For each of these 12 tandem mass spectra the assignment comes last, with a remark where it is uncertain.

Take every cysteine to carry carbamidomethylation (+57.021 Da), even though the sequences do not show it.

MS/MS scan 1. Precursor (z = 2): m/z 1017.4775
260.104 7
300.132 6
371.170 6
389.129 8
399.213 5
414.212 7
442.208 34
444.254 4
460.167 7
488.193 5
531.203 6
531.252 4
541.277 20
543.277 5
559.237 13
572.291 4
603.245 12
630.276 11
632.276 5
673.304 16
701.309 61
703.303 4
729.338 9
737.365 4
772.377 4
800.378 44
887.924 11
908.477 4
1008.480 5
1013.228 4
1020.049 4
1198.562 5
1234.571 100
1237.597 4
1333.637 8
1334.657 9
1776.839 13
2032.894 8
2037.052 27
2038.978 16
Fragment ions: y4 444.254 | y10 1008.480 | y12 +PE 1234.571 | y13 +V 1333.637 | y18++ 887.924 | b2 +VC 260.104 | b4 +PM 488.193 | b5 +A 559.237 | b6 +A 630.276 | b7 +A 701.309 | b8 +V 800.378 | internal CPM 389.129 | internal PMAAA 442.208 | internal CPMA 460.167 | internal PMAAAV 541.277
Sequences that fit: {"VCPMAAAVPESSATMSTAPR": "good, 90%"}
Chemical formula: C83H140N24O29S3; Precursor mass error: +1.2 ppm; From protein: IQ domain-containing protein N (Iqcn, A0A1D5RMD1); Location: 293-312; Neutral mass: 2032.940 Da; Stretches of unproven order: V1-C2, P3-M4, P9-E10, S11-S16, T17-R20

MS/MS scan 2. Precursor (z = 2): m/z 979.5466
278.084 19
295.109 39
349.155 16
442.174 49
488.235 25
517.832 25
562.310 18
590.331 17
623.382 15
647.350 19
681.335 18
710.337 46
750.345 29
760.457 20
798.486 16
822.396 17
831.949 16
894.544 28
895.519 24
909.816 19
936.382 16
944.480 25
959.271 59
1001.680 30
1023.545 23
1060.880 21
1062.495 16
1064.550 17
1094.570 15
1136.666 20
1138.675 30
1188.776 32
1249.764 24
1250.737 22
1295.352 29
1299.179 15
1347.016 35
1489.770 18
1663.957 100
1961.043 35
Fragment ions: y9 894.544 | y11 +IE 1136.666 | y12 +I 1249.764 | y16 1663.957 | b2 +FM[Oxidation] 295.109 | b3 +F 442.174 | b9 1064.550
Sequences that fit: {"FM[Oxidation]FPAVIIEPIPIGQAAK": "good, 90%"}
Chemical formula: C94H148N20O23S; Precursor mass error: +2.0 ppm; From protein: Nucleoside diphosphate kinase homolog 5 (Nme5, Q99MH5); Location: 141-158; Neutral mass: 1957.079 Da; Stretches of unproven order: F1-M2, P4-V6, I8-E9, P10-K18

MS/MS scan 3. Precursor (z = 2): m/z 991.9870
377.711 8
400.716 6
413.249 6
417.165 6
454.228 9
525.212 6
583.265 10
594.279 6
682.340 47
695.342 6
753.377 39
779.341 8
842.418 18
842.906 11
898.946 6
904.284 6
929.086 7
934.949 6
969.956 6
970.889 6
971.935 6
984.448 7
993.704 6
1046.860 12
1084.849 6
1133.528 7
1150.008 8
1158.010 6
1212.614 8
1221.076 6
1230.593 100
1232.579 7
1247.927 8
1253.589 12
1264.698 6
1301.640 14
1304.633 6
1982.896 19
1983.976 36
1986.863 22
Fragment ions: y6 779.341 | y10 1133.528 | y11 +P 1230.593 | y12 +A 1301.640 | y16++ 842.418 | y17++ +L 898.946 | b6 583.265 | b7 +V 682.340 | b8 +A 753.377 | internal PEGVA 454.228
Sequences that fit: {"ADLPEGVAPPGLSPAEFCR": "good, 90%"}
Chemical formula: C87H135N23O28S; Precursor mass error: +1.4 ppm; Neutral mass: 1981.959 Da; Stretches of unproven order: A1-D2, P4-G6, P10-S13, P14-R19

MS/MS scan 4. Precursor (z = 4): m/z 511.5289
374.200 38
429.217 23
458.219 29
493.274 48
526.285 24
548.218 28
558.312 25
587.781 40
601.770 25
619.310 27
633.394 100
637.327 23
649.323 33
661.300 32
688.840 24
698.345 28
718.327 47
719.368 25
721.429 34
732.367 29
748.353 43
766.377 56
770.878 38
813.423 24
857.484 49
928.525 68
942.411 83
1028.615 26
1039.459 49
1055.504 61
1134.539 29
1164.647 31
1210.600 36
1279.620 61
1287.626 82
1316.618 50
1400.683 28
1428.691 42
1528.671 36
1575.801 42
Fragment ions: y5 633.394 | y7 +HS 857.484 | y8 +A 928.525 | y10 +HV 1164.647 | y13++ +GSE 719.368
Sequences that fit: {"IEILHGSEHVAHSPYILK": "good, 90%"}
Chemical formula: C94H147N25O26; Precursor mass error: -4.1 ppm; From protein: Protein O-glucosyltransferase 3 (Poglut3, G5E897); Location: 111-128; Neutral mass: 2042.086 Da; Stretches of unproven order: I1-H5, G6-E8, H9-V10, H12-S13, P14-K18

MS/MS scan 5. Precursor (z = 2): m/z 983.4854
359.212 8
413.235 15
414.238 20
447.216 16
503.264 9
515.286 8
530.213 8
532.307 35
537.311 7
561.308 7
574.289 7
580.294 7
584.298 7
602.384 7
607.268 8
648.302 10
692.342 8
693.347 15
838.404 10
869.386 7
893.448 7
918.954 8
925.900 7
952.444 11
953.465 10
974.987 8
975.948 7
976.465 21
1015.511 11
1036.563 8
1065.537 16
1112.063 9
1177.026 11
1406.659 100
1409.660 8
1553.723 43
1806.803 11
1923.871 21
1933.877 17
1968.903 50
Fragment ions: y4 503.264 | y7 +FST 838.404 | y8 +N 952.444 | y9 +L 1065.537 | y12 +PDE 1406.659 | y13 +F 1553.723 | b4 413.235 | precursor-NH3++ 974.987
Sequences that fit: {"AILDFPDELNFSTCPVK": "good, 90%"}
Chemical formula: C89H136N20O28S; Precursor mass error: +0.4 ppm; From protein: Hydrocephalus-inducing protein (Hydin, Q80W93); Location: 244-260; Neutral mass: 1964.956 Da; Stretches of unproven order: A1-D4, P6-E8, F11-T13, C14-K17

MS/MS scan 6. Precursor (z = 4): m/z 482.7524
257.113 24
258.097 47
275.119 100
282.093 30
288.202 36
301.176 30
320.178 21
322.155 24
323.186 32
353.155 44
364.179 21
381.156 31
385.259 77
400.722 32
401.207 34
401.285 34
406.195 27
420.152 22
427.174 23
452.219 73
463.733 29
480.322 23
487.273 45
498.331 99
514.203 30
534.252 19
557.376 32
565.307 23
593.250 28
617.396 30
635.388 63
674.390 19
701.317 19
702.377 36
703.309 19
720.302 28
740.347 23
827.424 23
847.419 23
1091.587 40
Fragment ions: y2 +LR 288.202 | y3 +L 401.285 | y4 +P 498.331 | y5 +H 635.388 | b6 702.377 | b8++ +HS 463.733 | b2-H2O 257.113 | internal HQS 353.155
Sequences that fit: {"HHQSVLHSGYFHPLLR": "good, 90%"}
Chemical formula: C89H130N28O21; Precursor mass error: -8.3 ppm; From protein: Delta-aminolevulinic acid dehydratase (Alad, P10518); Location: 2-17; Neutral mass: 1926.980 Da; Stretches of unproven order: H1-L6, H7-S8, G9-F11, L15-R16

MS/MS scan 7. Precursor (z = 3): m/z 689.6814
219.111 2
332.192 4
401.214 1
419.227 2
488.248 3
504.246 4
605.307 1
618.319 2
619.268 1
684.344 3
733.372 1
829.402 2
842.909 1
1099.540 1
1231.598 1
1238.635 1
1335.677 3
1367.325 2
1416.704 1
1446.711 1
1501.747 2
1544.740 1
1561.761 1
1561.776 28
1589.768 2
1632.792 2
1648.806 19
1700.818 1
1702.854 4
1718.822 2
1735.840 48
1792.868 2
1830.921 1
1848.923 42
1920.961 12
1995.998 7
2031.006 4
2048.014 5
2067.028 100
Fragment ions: y4 488.248 | y14 1648.806 | y15 +S 1735.840 | y16 +L 1848.923 | y17 +F 1995.998 | b2 +AF 219.111 | b3 +L 332.192 | b4 +S 419.227 | y15-NH3 1718.822 | y16-H2O 1830.921 | b4-H2O 401.214 | b14-H2O 1561.776 | precursor 2067.028
Sequences that fit: {"AFLSIIEPPYFTAEPESR": "tentative, 55%"}
Neutral mass: 2066.022 Da

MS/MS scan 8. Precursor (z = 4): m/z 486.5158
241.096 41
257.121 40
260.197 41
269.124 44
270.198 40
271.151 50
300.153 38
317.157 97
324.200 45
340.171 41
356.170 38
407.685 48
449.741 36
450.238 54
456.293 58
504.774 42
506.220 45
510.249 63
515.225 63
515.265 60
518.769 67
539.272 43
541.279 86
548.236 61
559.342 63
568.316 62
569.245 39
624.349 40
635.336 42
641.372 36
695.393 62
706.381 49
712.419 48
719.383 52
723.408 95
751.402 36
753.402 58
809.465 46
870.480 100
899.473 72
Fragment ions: y4 456.293 | y6 +GQ 641.372 | y7 +A 712.419 | y8 +P 809.465 | b2 +RL 270.198 | b6 751.402 | b7++ +F 449.741 | y6-NH3 624.349 | y7-NH3 695.393 | a6 723.408
Sequences that fit: {"RLCHIAFHVPAGQPLAR": "good, 90%"}
Chemical formula: C87H139N29O20S; Precursor mass error: -6.7 ppm; From protein: 4-hydroxyphenylpyruvate dioxygenase-like protein (Hpdl, Q8K248); Location: 7-23; Neutral mass: 1942.034 Da; Stretches of unproven order: R1-L2, C3-A6, H8-V9, G12-Q13, P14-R17

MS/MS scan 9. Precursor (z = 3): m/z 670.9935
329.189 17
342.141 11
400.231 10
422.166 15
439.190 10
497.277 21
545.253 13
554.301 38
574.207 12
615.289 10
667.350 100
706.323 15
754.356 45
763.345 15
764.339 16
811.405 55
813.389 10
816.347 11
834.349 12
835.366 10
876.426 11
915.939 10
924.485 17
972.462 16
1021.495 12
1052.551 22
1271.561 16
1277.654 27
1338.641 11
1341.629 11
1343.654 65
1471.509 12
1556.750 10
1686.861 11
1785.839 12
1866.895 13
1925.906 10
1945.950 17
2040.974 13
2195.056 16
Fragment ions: y7 754.356 | y14 1556.750 | b7 834.349 | b7-H2O 816.347 | b13-H2O++ 706.323
Sequences that fit: {"KNPDDYTPVNIDGAHAQR": "tentative, 60%"}
Neutral mass: 2009.959 Da

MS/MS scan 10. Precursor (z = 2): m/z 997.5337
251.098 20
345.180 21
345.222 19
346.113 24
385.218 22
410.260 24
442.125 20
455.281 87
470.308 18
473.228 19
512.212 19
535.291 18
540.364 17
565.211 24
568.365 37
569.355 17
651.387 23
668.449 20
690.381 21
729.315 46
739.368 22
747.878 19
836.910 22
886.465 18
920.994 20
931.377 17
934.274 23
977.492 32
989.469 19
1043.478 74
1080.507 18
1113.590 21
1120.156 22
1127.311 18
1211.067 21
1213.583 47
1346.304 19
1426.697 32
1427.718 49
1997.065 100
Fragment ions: y6 729.315 | y9 +SIN 1043.478 | y11 +GI 1213.583 | y13 +VN 1426.697 | b4 455.281 | b5 +I 568.365 | internal NCA 346.113
Sequences that fit: {"VLELIVNGISINCAYTSK": "good, 90%"}
Chemical formula: C88H148N22O28S; Precursor mass error: -1.3 ppm; From protein: Plasma membrane calcium-transporting ATPase 4 (Atp2b4, Q6Q477); Location: 501-518; Neutral mass: 1993.053 Da; Stretches of unproven order: V1-L4, V6-N7, G8-I9, S10-N12, C13-K18

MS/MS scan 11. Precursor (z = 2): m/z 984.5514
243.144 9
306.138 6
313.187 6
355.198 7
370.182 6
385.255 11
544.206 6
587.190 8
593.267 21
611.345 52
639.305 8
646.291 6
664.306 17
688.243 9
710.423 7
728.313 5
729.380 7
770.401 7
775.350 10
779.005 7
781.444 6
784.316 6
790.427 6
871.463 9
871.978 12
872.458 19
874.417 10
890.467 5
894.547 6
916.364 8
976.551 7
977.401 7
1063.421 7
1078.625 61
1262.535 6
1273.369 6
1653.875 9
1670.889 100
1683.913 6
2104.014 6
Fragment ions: y3 +LPR 385.255 | y5 +PE 611.345 | y6 +V 710.423 | y7 +A 781.444 | y8 +L 894.547 | y10 +PS 1078.625 | y15 1670.889 | y16++ +A 871.463 | b8 890.467 | y15-NH3 1653.875 | b8-H2O 872.458 | internal PGFYQ 593.267
Sequences that fit: {"LLAPGFYQPSLAVPELPR": "good, 90%"}
Chemical formula: C94H146N22O24; Precursor mass error: +0.1 ppm; From protein: Mitochondrial coenzyme A diphosphatase NUDT8 (Nudt8, Q9CR24); Location: 192-209; Neutral mass: 1967.088 Da; Stretches of unproven order: P4-Q8, P9-S10, P14-E15, L16-R18

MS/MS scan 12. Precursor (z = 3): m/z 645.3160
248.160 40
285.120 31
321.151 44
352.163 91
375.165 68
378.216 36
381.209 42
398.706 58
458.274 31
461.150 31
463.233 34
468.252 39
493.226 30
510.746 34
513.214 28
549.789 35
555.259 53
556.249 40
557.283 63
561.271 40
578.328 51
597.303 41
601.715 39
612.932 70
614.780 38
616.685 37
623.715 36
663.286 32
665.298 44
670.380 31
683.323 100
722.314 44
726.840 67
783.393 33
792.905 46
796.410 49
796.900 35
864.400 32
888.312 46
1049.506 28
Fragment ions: y4 555.259 | y5 +Q 683.323 | y6 +I 796.410 | y6++ 398.706 | y10++ 614.780 | b3 +DHV 352.163 | b5 +LL 578.328 | y12-NH3++ 726.840 | y13-NH3++ 783.393
Sequences that fit: {"DHVLLQSEDTIQDHQR": "good, 90%"}
Chemical formula: C80H128N26O30; Precursor mass error: -1.4 ppm; From protein: Outer dynein arm-docking complex subunit 3 (ODAD3, Q8BSN3); Location: 321-336; Neutral mass: 1932.926 Da; Stretches of unproven order: D1-V3, S7-T10, D13-R16

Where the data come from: Species sampled: Mus musculus. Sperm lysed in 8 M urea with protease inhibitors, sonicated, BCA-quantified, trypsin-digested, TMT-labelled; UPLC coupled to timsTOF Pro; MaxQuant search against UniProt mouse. Proteolysis was carried out with trypsin. The mass spectrometer was timsTOF Pro. Peaks come from MaxQuant's processed lists, in which most multiply charged fragments are given as 1+.